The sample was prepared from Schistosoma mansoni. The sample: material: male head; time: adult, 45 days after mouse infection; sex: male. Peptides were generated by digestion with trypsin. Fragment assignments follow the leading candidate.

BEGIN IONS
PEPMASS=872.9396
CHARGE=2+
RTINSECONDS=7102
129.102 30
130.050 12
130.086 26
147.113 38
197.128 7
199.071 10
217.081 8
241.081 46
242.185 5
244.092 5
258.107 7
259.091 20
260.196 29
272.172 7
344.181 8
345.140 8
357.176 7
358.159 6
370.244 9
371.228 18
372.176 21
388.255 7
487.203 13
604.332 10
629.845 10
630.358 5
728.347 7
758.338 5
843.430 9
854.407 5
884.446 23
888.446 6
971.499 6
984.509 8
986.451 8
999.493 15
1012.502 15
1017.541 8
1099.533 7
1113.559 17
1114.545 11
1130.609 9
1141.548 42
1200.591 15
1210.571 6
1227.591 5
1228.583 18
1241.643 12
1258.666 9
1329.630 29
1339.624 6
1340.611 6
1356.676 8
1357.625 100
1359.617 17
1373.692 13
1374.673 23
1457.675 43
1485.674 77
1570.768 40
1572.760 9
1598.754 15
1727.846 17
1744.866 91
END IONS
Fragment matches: y1 +K = 147.113, y2 +L = 260.196, y3 +Q = 388.255, y5 +SE = 604.332, y8 +RQE = 1017.541, y9 +L = 1130.609, y10 +Q = 1258.666, y10 2+ = 629.845, y11 +D = 1373.692, b1 +[Acetyl]-S = 130.050, b2 +E = 259.091, b3 +L = 372.176, b4 +D = 487.203, b6 +QL = 728.347, b7 +R = 884.446, b8 +Q = 1012.502, b9 +E = 1141.548, b10 +S = 1228.583, b11 +E = 1357.625, b12 +Q = 1485.674, b13 +L = 1598.754, y1-H2O = 129.102, y1-NH3 = 130.086, y2-H2O = 242.185, y3-H2O = 370.244, y3-NH3 = 371.228, y7-H2O = 843.430, y10-NH3 = 1241.643, y11-NH3 = 1356.676, b2-H2O = 241.081, b10-H2O = 1210.571, b11-H2O = 1339.624, b11-NH3 = 1340.611, a3 = 344.181, a8 = 984.509, a9 = 1113.559, a10 = 1200.591, a11 = 1329.630, a12 = 1457.675, a13 = 1570.768, p = 1744.866, internal ES-H2O = 199.071, internal ES = 217.081, internal DQ = 244.092, internal QE = 258.107, internal QES = 345.140, internal LDQ = 357.176, internal ELD = 358.159
Proposed peptide: [Acetyl]-SELDQLRQESEQLK
ID confidence: very high
Molecular formula: C72H121N21O29; Calculated mass: 1743.8639 Da; Share of listed intensity explained: 86%; Protein's organism: Schistosoma mansoni; Measured neutral mass: 1743.865 Da; Order not fixed by the main ion series: none